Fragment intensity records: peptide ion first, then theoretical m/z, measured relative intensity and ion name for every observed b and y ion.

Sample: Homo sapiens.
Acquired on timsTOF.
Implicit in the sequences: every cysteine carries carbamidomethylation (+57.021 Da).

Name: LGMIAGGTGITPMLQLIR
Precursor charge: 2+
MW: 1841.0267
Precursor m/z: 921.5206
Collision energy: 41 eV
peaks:
288.203 : 0.297 y2 / 302.153 : 0.487 b3 / 401.287 : 0.179 y3 / 415.237 : 1.000 b4 / 486.274 : 0.736 b5 / 529.346 : 0.114 y4 / 543.296 : 0.377 b6 / 600.317 : 0.205 b7 /
642.430 : 0.311 y5 / 701.365 : 0.348 b8 / 758.387 : 0.176 b9 / 773.470 : 0.330 y6 / 870.523 : 0.670 y7 / 871.471 : 0.205 b10 / 971.571 : 0.663 y8 / 972.518 : 0.315 b11 /
1084.655 : 0.406 y9 / 1141.676 : 0.275 y10 / 1200.612 : 0.150 b13 / 1242.724 : 0.132 y11 / 1299.745 : 0.359 y12 / 1313.696 : 0.099 b14 / 1356.767 : 0.212 y13 / 1427.804 : 0.172 y14 /
1540.888 : 0.286 y15
END

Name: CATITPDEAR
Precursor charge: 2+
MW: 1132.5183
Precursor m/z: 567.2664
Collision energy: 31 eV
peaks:
232.075 : 0.114 b2 / 246.156 : 0.044 y2 / 333.123 : 0.268 b3 / 375.199 : 0.076 y3 / 446.207 : 0.059 b4 / 490.226 : 0.018 y4 / 547.254 : 0.057 b5 / 587.278 : 0.775 y5 /
644.307 : 0.022 b6 / 688.326 : 1.000 y6 / 759.334 : 0.039 b7 / 801.410 : 0.332 y7 / 888.377 : 0.024 b8 / 902.458 : 0.584 y8 / 973.495 : 0.051 y9
END

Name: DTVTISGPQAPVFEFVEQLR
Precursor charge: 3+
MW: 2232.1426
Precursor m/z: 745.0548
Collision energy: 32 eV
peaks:
288.203 : 0.762 y2 / 396.224 : 0.536 y6²⁺ / 416.262 : 0.244 y3 / 417.198 : 0.214 b4 / 530.282 : 0.685 b5 / 534.280 : 0.524 y8²⁺ / 545.304 : 0.875 y4 / 617.314 : 0.619 b6 /
632.340 : 0.476 y10²⁺ / 644.373 : 1.000 y5 / 667.859 : 0.423 y11²⁺ / 674.336 : 0.560 b7 / 780.414 : 0.601 y13²⁺ / 791.441 : 0.411 y6 / 808.925 : 0.530 y14²⁺ / 852.441 : 0.447 y15²⁺ /
899.447 : 0.524 b9 / 908.983 : 0.345 y16²⁺ / 920.484 : 0.232 y7 / 959.507 : 0.798 y17²⁺ / 970.484 : 0.262 b10 / 1067.537 : 0.447 b11 / 1067.552 : 0.560 y8 / 1166.605 : 0.375 b12 /
1166.620 : 0.322 y9 / 1263.673 : 0.357 y10 / 1334.710 : 0.226 y11 / 1442.716 : 0.208 b14
END

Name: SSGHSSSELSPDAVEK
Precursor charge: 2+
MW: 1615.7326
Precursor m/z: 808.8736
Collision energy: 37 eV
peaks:
543.216 : 0.295 b6 / 658.341 : 0.335 y6 / 745.373 : 0.477 y7 / 858.457 : 0.463 y8 / 872.374 : 0.282 b9 / 959.406 : 0.483 b10 / 1074.531 : 0.282 y10 / 1161.563 : 0.396 y11 /
1171.486 : 0.215 b12 / 1242.523 : 1.000 b13 / 1248.595 : 0.188 y12
END

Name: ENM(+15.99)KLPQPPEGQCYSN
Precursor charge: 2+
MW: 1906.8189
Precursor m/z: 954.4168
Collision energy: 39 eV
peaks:
519.223 : 0.837 b4 / 543.187 : 0.949 y4 / 632.307 : 0.684 b5 / 671.245 : 0.188 y5 / 728.267 : 0.265 y6 / 857.309 : 0.581 y7 / 857.419 : 0.667 b7 / 954.362 : 0.513 y8 /
954.471 : 0.487 b8 / 1051.415 : 1.000 y9 / 1051.524 : 0.410 b9 / 1180.567 : 0.444 b10 / 1276.526 : 0.641 y11 / 1525.677 : 0.188 b13
END